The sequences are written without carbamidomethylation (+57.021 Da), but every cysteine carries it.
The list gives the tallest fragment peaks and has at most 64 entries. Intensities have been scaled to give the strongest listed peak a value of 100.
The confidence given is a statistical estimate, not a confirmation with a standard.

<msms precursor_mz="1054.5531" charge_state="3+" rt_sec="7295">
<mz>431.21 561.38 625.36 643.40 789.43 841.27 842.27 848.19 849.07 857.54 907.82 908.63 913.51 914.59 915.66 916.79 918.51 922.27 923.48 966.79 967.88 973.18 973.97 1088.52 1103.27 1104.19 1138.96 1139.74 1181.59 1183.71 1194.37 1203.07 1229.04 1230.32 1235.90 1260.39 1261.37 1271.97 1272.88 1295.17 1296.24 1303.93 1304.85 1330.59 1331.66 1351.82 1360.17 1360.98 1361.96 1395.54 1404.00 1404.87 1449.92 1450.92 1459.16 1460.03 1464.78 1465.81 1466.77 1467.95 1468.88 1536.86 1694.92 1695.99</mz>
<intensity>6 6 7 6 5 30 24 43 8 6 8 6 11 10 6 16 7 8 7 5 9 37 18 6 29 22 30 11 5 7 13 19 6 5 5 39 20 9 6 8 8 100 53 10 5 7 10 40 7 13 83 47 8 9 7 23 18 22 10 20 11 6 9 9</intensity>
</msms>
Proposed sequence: NLQSLSDQALIM[+15.9949]HPGPINQGIELDSDVLK
How sure: probable
Mods: oxidation on M12 | Theoretical neutral mass: 3160.6074 Da | Precursor mass error: +9.5 ppm | Intensity explained: 47% | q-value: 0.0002 | Observed mass: 3160.637 Da
Fragment annotation: y24^2 at 1303.93; y26^2 at 1404.00; y16^2 at 848.19; y23^2 at 1260.39; b18^2 or y27-H2O^3 at 973.18; y21^2 at 1138.96; y20^2 at 1103.27; y27^2 at 1467.95; y22^2 at 1203.07; y17^2 or b17^2 at 916.79; y25^2 at 1360.17; y12 or b12 at 1330.59; y16 at 1694.92; y16 13C at 1695.99; y8 at 918.51; b11 at 1183.71; b6-H2O at 625.36; y10 at 1088.52; b6 at 643.40; y5 at 561.38; y7 at 789.43

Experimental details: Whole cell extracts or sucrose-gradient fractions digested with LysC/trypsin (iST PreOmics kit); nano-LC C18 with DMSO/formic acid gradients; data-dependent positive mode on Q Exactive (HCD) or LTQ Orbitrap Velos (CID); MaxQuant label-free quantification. Experimental condition: organism: Bdellovibrio bacteriovorus; material: cells; extract: sucrose gradient top fraction (soluble cytosolic proteins); method: LTQ Orbitrap Velos, CID, 120 min stepped gradient. Protease for the digest: trypsin. MS2 fragmentation method: CID. Expect fragment mass errors of up to 0.5 m/z.